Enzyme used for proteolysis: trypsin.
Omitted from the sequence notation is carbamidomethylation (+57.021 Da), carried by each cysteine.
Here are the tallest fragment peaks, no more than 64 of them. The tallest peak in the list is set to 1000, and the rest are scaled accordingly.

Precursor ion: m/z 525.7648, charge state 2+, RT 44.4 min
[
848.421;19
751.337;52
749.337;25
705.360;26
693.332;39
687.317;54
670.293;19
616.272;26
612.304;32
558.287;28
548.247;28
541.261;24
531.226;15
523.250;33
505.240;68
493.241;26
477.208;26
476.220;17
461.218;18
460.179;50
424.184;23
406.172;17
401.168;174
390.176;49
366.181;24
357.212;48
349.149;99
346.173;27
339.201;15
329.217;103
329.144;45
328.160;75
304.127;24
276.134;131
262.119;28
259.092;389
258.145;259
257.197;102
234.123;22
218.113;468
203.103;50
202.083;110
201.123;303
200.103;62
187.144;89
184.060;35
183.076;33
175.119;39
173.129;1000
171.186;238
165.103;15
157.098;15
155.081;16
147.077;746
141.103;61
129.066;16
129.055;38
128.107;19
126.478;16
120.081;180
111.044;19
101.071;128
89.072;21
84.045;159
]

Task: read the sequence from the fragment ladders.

The precursor is at m/z 525.7648, its charge is 2+, and its neutral mass is 1049.515 Da.

With water plus a proton (19.018) as the starting point, the y ladder from the C-terminus reads:
y1 147.077: +128.059 = Q
y2 218.113: +71.036 = A
y3 346.173: +128.060 = Q
y4 493.241: +147.068 = F
Remainder from the last y ion to MH+: 557.28 = residues left unassigned

Start at 1.007 (a proton) and follow the b series from the N-terminus:
b2 201.123: +200.116 = perhaps L/I + S, or T + V (order unknown)
b3 258.145: +57.022 = G
b4 357.212: +99.067 = V
b6 558.287: +201.075 = perhaps N + S (order unknown)
b7 705.360: +147.073 = F
Remainder from the last b ion to MH+ minus water: 327.15 = residues left unassigned

Result: <gap 200.116>GV<gap 201.075>FQAQ, incomplete where a mass is shown.

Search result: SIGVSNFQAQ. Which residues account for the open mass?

SI accounts for the 200.116 gap (calc. 200.116).
SN accounts for the 201.075 gap (calc. 201.075).
Calculated mass 1049.514 Da; observed 1049.515 Da.

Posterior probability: 99%
Peaks accounted for:
a2+ 173.129
y1+ 147.077
y2+ 218.113
b2+ 201.123
b3+ 258.145
immonium F 120.081
immonium Q-NH3 84.045
int. FQ 276.134
immonium Q 101.071
int. SN 202.083
a4+ 329.217
int. SNF 349.149
y3-H2O+ 328.160
y2-H2O+ 200.103
int. NFQ 390.176
b4+ 357.212
y3-NH3+ 329.144
b6+ 558.287
int. NF 262.119
y3+ 346.173
int. SNFQ 477.208
y4+ 493.241
b7+ 705.360
b6-NH3+ 541.261
int. NF-CO 234.123
int. NFQA 461.218
y4-NH3+ 476.220
y1-H2O+ 129.066
int. GV 157.098
b4-H2O+ 339.201